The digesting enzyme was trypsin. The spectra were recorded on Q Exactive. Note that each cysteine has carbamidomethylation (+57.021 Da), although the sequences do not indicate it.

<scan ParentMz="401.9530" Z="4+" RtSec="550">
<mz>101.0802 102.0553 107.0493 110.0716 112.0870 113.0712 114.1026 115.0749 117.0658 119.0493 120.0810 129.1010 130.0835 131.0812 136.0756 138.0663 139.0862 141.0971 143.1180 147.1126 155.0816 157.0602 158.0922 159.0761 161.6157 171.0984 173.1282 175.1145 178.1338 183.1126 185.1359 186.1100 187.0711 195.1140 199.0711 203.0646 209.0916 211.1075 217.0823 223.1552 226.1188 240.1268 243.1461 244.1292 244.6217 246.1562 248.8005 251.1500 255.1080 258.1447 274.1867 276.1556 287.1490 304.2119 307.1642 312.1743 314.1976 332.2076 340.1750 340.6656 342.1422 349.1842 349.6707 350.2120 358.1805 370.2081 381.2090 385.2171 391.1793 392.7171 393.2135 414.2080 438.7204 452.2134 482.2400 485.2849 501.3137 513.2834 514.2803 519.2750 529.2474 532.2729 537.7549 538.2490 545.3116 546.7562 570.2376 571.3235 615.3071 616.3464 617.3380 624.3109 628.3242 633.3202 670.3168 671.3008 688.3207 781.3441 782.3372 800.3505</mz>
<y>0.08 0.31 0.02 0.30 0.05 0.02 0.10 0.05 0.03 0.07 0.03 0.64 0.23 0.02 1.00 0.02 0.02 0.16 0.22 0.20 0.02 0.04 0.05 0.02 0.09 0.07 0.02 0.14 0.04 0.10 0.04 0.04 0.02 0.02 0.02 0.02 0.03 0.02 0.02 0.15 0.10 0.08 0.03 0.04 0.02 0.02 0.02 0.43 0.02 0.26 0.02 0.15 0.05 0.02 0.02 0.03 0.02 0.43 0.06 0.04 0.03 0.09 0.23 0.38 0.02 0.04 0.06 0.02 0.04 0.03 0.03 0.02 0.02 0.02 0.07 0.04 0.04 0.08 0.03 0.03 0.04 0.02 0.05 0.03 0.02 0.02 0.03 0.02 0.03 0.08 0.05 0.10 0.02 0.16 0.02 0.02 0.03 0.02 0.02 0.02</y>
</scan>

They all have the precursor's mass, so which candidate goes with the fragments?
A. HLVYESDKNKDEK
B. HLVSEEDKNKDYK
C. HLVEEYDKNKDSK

A

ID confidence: 99%
What each peak is:
102.0553: immonium E
110.0716: immonium H
129.1010: y1-H2O
136.0756: immonium Y
147.1126: y1
199.0711: ES-H2O internal
203.0646: SD internal
217.0823: ES internal
223.1552: a2
243.1461: KN internal
244.1292: DK internal
251.1500: b2
258.1447: y2-H2O
276.1556: y2
332.2076: b3-H2O
350.2120: b3
381.2090: y6²⁺
391.1793: y3
438.7204: y7²⁺
452.2134: y11³⁺
482.2400: y8²⁺
485.2849: a4
513.2834: b4
519.2750: y4
537.7549: y9-H2O²⁺
538.2490: y9-NH3²⁺
546.7562: y9²⁺
615.3071: y5-H2O
624.3109: b5-H2O
633.3202: y5